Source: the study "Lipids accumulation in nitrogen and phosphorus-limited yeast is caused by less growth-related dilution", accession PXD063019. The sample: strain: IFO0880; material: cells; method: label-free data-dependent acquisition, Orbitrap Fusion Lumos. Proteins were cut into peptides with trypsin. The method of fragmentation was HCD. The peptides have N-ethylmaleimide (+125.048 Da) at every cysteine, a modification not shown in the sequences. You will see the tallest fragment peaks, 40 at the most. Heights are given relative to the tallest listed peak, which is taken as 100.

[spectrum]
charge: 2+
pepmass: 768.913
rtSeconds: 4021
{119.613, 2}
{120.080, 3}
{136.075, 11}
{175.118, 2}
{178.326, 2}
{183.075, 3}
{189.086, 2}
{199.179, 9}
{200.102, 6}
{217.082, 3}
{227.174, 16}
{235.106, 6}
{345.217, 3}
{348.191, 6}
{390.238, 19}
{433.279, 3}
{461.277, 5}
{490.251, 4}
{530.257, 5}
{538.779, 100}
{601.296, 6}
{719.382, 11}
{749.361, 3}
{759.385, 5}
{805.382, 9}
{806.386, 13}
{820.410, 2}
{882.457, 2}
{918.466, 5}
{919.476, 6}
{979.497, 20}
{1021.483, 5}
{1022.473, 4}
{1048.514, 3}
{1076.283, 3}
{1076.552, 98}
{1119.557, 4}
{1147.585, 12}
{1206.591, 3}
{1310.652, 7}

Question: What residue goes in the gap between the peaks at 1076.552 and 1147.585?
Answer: The spacing of 71.033 matches alanine (A), whose residue mass is 71.037.

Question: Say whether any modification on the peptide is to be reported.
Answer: No modification to report.

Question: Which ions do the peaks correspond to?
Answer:
  175.118 y1 +R
  719.382 y7
  979.497 y9 +PY
  490.251 y9++
  1076.552 y10 +P
  538.779 y10++
  1147.585 y11 +A
  1310.652 y12 +Y
  227.174 b2 +LL
  390.238 b3 +Y
  461.277 b4 +A
  199.179 a2
  433.279 a4
  235.106 int. YA
  348.191 int. LYA
  136.075 imm Y

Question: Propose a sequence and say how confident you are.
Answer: LLYAPPYPAVGGYR - 0.99
Probably co-isolated: SELSAELGFAPEER, charge 2, m/z 767.87; its peaks: b2 217.082, y4 530.257, y5 601.296, y7 805.382, y8 918.466